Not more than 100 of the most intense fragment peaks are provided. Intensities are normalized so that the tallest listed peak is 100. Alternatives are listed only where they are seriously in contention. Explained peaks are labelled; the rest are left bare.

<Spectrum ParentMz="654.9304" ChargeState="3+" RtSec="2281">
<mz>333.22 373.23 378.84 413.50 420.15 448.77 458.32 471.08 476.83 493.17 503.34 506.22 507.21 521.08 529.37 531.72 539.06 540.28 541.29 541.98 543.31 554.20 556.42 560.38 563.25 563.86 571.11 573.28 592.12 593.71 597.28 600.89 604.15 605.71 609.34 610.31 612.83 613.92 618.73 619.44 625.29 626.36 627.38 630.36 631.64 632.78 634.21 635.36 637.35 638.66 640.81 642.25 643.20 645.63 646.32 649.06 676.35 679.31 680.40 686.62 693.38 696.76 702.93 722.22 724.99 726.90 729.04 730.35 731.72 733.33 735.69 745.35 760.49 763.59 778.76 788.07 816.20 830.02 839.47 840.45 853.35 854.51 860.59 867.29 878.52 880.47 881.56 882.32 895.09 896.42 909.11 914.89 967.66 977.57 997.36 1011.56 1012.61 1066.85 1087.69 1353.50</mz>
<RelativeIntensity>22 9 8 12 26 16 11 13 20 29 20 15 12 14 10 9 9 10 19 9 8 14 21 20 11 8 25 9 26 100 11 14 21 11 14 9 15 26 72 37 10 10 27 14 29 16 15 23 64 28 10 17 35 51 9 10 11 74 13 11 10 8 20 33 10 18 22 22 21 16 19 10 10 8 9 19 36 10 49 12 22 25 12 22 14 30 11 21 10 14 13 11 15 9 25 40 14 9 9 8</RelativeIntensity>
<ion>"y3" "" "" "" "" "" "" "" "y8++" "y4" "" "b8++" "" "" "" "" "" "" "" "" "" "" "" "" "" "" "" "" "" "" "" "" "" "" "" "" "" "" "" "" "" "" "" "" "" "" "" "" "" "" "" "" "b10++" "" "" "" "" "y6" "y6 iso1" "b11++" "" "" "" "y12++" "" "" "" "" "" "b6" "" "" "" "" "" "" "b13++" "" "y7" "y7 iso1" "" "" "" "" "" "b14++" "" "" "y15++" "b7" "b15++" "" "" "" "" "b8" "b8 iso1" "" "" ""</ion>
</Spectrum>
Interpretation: C(+71.04)SVC(+57.02)PDYDLC(+57.02)SVC(+57.02)EGK
Match confidence: 85%
Mass error: +3.4 ppm | Bond coverage: 12 of 15 | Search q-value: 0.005 | Observed mass: 1961.769 Da

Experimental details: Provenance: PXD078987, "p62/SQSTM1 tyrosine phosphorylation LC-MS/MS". Derived from Homo sapiens. Sample details: strain: HEK293T; material: cells; genotype: Flag-p62 with kinase-dead Lck K273R overexpression; treatment: pervanadate; time: 24 h transfection, 20 min pervanadate; extract: anti-Flag immunoprecipitate, in-gel tryptic digest. Protease for the digest: trypsin. Mass spectrometer LTQ Orbitrap Elite, fragmentation CID. The fragment scans are low resolution (about ±0.5 m/z).